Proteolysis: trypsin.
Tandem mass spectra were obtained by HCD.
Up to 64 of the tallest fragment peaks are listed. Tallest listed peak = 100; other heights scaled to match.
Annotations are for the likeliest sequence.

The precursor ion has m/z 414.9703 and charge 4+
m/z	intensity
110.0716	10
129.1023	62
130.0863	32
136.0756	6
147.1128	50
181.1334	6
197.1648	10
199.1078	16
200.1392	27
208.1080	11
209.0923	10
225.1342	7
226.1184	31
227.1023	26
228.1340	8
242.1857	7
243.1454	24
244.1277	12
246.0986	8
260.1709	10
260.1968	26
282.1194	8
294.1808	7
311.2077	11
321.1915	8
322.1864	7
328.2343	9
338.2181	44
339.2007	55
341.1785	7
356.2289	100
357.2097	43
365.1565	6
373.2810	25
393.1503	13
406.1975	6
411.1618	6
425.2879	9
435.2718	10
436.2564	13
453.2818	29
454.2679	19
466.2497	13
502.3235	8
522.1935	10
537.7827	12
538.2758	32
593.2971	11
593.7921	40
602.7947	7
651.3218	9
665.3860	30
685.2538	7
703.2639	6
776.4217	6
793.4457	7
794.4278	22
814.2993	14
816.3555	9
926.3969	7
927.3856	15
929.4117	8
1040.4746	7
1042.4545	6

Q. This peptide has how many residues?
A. 14 residues long.

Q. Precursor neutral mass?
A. The expression (m/z − 1.00728) × 4 evaluates to 1655.852 Da.

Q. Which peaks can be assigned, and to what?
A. 147.1128 = y1 | 260.1968 = y2 | 373.2810 = y3 | 502.3235 = y4 | 665.3860 = y5 | 794.4278 = y6 | 466.2497 = y7^2 | 538.2758 = y9^2 | 602.7947 = y10^2 | 651.3218 = y11^2 | 243.1454 = b2 | 356.2289 = b3 | 453.2818 = b4 | 129.1023 = y1-H2O | 130.0863 = y1-NH3 | 242.1857 = y2-H2O | 776.4217 = y6-H2O | 593.7921 = y10-H2O^2 | 225.1342 = b2-H2O | 226.1184 = b2-NH3 | 338.2181 = b3-H2O | 339.2007 = b3-NH3 | 435.2718 = b4-H2O | 436.2564 = b4-NH3 | 328.2343 = a3 | 425.2879 = a4 | 199.1078 = int(PE-CO) | 200.1392 = int(NI-CO) | 209.0923 = int(PE-H2O) | 227.1023 = int(PE) | 228.1340 = int(NI) | 282.1194 = int(GSH) | 406.1975 = int(YEL) | 411.1618 = int(EGSH) | 110.0716 = imm. H | 136.0756 = imm. Y

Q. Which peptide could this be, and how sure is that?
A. KNIPEGSHQ[Deamidated]YELLK
Est. probability: 99%
Other contenders: -

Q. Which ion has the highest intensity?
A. The identity of the m/z 356.2289 peak is b3: the first 3 residues (KNI), charge 1+.